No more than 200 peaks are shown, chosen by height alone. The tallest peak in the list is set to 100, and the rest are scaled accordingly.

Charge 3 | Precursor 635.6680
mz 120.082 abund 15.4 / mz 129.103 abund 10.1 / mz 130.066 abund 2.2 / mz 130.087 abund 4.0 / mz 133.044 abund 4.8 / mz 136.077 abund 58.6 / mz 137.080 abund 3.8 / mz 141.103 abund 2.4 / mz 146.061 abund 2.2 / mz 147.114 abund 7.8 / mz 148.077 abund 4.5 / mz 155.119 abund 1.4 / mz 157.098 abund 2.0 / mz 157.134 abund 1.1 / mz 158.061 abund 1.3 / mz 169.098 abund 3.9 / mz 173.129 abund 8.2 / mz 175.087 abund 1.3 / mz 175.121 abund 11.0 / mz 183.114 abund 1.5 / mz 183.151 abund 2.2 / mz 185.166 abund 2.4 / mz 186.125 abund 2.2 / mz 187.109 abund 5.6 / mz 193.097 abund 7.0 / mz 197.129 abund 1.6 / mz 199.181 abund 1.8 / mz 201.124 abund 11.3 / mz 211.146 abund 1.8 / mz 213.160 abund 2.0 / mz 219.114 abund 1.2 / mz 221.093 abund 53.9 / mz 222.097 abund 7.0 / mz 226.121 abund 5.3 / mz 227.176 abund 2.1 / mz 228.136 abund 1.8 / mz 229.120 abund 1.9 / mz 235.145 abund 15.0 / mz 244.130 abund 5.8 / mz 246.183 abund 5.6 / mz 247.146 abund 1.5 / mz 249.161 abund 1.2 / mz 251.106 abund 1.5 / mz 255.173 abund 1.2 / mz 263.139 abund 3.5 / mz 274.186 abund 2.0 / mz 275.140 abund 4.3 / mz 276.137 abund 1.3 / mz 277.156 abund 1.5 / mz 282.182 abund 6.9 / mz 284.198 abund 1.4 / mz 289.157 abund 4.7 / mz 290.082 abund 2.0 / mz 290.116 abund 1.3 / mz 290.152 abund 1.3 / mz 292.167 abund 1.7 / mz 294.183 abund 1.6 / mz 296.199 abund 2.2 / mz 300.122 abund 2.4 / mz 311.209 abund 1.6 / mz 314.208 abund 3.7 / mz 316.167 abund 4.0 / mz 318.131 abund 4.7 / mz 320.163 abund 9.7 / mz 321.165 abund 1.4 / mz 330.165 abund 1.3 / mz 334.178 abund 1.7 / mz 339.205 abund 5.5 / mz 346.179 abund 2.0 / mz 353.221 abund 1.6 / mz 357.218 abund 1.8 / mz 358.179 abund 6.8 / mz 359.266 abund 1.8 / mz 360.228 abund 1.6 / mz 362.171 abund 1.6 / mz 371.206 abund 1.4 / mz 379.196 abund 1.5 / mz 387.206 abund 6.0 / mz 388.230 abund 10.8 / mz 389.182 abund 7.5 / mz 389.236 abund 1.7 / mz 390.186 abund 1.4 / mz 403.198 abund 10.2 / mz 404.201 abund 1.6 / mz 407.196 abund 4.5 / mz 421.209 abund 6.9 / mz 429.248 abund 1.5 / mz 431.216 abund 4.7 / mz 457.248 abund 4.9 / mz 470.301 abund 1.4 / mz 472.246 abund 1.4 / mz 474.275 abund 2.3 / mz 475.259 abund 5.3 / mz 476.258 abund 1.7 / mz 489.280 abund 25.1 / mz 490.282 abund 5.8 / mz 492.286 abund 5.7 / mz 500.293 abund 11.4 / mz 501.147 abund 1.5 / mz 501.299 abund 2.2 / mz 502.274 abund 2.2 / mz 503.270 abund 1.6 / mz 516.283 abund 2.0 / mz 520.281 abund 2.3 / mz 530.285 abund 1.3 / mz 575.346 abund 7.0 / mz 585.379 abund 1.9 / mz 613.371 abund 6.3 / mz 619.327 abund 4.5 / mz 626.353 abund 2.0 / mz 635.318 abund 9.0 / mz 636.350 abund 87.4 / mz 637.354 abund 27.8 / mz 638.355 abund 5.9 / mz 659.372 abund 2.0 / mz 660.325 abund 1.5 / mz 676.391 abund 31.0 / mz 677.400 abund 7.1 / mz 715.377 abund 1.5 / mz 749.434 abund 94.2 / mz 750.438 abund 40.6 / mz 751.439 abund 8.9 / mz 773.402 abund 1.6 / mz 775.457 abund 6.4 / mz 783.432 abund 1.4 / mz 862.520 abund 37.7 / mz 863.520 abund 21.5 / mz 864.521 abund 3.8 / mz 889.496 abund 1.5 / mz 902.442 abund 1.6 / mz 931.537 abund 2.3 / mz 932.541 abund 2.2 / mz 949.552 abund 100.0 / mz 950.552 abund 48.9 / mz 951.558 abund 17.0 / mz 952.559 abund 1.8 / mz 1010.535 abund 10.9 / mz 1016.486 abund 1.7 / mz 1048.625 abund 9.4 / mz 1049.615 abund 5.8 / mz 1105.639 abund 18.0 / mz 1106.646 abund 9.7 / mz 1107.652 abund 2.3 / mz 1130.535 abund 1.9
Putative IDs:
#1 LPAFALC(cam)ENNVTSEIVK (high)
PTMs: carbamidomethylation on C7
Elemental formula: C84H137N21O27S
Calculated mass: 1903.9713 Da
Share of listed intensity explained: 14%
Backbone bonds with an ion: 14 of 16
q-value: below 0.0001
Measured neutral mass: 1903.982 Da
Order not shown by the fragments: L1-P2, S13-E14
Identified fragments: 120.082 [imm. F] | 129.103 [y1-H2O] | 130.087 [y1-NH3] | 133.044 [imm. C(cam)] | 147.114 [y1] | 183.151 [a2] | 211.146 [b2] | 246.183 [y2] | 282.182 [b3] | 359.266 [y3] | 388.230 [y7++] | 429.248 [b4] | 470.301 [y4-H2O] | 500.293 [b5] | 501.299 [b5 iso1] | 502.274 [y9++] | 575.346 [y5] | 585.379 [a6] | 613.371 [b6] | 659.372 [y6-NH3] | 676.391 [y6] | 677.400 [y6 iso1] | 773.402 [b7] | 775.457 [y7] | 889.496 [y8] | 902.442 [b8] | 1016.486 [b9] | 1130.535 [b10]

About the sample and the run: Sample: Arabidopsis thaliana. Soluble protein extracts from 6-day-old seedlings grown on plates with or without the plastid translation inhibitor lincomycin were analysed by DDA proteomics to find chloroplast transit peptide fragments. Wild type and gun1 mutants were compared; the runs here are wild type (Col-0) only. Sample conditions: strain: Col-0; genotype: wild type; material: seedlings (cotyledons); treatment: lincomycin; time: 6 days after sowing; extract: soluble protein fraction. Digestion enzyme: trypsin. The experiment used Q Exactive as its mass spectrometer.